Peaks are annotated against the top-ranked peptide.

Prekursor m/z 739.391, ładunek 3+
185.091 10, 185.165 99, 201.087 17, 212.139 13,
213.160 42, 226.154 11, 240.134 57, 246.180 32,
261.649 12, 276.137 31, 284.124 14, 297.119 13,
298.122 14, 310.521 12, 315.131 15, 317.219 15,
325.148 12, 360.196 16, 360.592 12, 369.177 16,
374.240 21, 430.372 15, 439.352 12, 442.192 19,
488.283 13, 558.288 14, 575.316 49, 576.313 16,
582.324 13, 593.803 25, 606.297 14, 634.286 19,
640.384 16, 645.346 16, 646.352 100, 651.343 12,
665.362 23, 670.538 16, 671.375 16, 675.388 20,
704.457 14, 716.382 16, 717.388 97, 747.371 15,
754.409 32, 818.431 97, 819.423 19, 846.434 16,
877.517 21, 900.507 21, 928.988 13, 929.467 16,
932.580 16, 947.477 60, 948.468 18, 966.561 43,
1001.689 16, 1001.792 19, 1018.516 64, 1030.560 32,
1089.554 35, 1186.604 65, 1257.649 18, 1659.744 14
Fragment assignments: 185.165 [a2]; 201.087 [int(AE)]; 213.160 [b2]; 240.134 [int(APA)]; 246.180 [y2]; 276.137 [int(M[Oxidation]K)]; 317.219 [y3]; 360.196 [b3]; 369.177 [int(PAAE)]; 374.240 [y4]; 488.283 [b4]; 558.288 [y6-NH3]; 575.316 [y6]; 593.803 [y13^2]; 646.352 [y7]; 717.388 [y8]; 818.431 [y9]; 846.434 [b7]; 928.988 [y19^2]; 929.467 [y10-H2O]; 947.477 [y10]; 966.561 [b9-CH4SO]; 1018.516 [y11]; 1030.560 [b9]; 1089.554 [y12]; 1186.604 [y13]; 1257.649 [y14]
Candidates, best first:
1) LVM[Oxidation]KDDKIAPAAETAASNGAVK, very high
Modified residues: oxidation on M3; Chemical formula: C94H162N26O33S; Calculated monoisotopic mass: 2215.1518 Da; Share of listed intensity explained: 65%; Backbone bonds with an ion: 16 of 21; Neutral mass: 2215.151 Da

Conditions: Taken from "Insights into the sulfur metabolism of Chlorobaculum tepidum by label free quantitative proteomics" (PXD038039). The sample was prepared from Chlorobaculum tepidum TLS. Protein digestion was performed with trypsin. Precursors were fragmented using HCD.